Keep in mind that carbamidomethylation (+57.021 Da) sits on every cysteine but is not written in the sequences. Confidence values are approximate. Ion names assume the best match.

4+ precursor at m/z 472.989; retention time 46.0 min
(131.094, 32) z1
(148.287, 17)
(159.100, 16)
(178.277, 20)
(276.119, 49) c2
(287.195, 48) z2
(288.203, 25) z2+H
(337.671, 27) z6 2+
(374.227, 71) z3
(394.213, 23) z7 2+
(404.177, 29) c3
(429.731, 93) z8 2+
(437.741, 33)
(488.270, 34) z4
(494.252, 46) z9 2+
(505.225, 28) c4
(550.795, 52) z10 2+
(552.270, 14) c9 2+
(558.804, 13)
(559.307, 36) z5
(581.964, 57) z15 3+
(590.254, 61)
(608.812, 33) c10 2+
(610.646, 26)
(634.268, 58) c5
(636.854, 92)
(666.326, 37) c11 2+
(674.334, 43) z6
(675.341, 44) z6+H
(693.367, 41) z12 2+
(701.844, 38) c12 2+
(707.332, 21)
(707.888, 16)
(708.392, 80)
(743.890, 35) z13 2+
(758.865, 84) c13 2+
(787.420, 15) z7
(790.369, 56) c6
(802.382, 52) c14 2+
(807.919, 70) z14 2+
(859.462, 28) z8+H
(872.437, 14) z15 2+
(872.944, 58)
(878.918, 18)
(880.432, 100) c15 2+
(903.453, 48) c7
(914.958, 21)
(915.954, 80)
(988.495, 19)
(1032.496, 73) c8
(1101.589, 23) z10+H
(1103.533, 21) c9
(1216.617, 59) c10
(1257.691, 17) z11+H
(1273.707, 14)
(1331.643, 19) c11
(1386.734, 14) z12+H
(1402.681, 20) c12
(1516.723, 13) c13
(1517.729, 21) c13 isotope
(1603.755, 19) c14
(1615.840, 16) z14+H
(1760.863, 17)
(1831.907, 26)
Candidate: EEQTERLEALDANSRK
How sure: 99%
Modifications: none
Formula: C76H129N25O31
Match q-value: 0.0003
Taxon: Mus musculus
Neutral mass: 1887.927 Da
Order not fixed by the main ion series: none

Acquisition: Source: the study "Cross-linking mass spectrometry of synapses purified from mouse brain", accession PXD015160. Taxon: Mus musculus. Enzymatic digestion was performed using trypsin. Instrument: LTQ Orbitrap (fragmentation by ETD).